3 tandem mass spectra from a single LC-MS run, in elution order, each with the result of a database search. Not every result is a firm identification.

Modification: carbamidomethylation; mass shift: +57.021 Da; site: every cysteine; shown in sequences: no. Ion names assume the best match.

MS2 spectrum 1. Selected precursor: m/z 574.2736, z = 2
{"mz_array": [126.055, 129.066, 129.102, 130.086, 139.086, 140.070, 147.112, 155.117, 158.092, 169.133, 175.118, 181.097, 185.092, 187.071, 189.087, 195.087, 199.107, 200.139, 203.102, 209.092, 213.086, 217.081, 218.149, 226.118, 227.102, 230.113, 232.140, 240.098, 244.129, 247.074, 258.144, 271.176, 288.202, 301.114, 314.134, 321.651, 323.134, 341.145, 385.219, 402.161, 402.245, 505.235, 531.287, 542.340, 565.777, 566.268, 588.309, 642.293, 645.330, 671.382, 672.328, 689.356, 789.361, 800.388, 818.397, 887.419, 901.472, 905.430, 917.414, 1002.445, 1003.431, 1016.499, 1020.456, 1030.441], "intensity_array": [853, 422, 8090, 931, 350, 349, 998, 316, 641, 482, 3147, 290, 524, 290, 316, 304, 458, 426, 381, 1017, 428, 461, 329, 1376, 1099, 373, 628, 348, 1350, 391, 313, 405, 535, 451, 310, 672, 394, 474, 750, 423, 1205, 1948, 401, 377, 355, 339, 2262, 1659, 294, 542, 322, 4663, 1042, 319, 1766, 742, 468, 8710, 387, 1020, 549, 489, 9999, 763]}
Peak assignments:
- y1, 147.112
- y2, 218.149
- y5, 542.340
- y6, 671.382
- y8, 901.472
- y9, 1016.499
- b2, 247.074
- y1-H2O, 129.102
- y1-NH3, 130.086
- y2-H2O, 200.139
Hits:
* MDTEEARPAK: medium, 80%
Another precursor seems to contribute: KDSETGENIR [z=2] - y1 175.118, b2 244.129, y2 288.202, y3 402.245, y4 531.287, y5 588.309, y6 689.356, y7 818.397, y8 905.430, y9 1020.456

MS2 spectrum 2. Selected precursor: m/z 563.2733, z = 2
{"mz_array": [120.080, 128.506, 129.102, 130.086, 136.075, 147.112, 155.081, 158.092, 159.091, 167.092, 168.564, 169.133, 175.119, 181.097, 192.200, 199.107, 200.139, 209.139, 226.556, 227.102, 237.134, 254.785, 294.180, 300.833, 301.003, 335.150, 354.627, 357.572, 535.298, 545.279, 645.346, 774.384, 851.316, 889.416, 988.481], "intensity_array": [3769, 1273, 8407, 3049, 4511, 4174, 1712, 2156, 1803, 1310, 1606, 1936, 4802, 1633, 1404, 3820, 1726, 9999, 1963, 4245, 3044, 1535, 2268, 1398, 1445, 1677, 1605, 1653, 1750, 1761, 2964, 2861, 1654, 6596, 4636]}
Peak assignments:
- y1, 175.119
- y5, 645.346
- y6, 774.384
- y7, 889.416
- y8, 988.481
- b2, 237.134
- y1-NH3, 158.092
- a2, 209.139
- W immonium, 159.091
Hits:
* HVDEWNIGR: fairly high, 85%
Formula: C49H72N16O15 | Species: Homo sapiens

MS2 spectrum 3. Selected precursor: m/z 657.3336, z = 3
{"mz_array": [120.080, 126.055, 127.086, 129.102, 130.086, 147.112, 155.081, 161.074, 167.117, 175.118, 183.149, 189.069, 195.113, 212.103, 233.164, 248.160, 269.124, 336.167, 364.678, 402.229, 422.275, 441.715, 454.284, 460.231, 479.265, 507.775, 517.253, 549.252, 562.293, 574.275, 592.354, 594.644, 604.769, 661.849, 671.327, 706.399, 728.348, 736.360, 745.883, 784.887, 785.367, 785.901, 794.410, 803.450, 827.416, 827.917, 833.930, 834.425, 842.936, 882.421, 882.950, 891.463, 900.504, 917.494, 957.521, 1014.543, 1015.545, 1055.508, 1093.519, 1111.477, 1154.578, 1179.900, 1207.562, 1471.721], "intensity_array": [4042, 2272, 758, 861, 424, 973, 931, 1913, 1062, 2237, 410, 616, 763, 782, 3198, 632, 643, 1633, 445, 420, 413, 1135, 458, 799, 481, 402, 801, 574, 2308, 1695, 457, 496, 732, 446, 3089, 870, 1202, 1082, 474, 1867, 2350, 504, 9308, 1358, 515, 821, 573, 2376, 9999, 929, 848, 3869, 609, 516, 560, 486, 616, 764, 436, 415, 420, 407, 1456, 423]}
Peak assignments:
- y1, 147.112
- y5, 671.327
- y5^2, 336.167
- y6, 728.348
- y6^2, 364.678
- y7, 827.416
- y14^2, 842.936
- y14^3, 562.293
- y1-H2O, 129.102
- y1-NH3, 130.086
- y14-H2O^2, 833.930
Hits:
* IGDETARWITVGNCLHK: medium, 75%

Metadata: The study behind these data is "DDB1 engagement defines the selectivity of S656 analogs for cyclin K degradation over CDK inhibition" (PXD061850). Source species: Homo sapiens. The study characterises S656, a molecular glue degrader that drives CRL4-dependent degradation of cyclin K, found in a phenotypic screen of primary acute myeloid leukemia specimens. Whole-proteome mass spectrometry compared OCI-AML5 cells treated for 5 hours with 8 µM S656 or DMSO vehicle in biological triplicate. The sample: strain: OCI-AML5; material: cells. Protease used: trypsin. For these measurements the instrument was Q Exactive HF and fragmentation was done by HCD.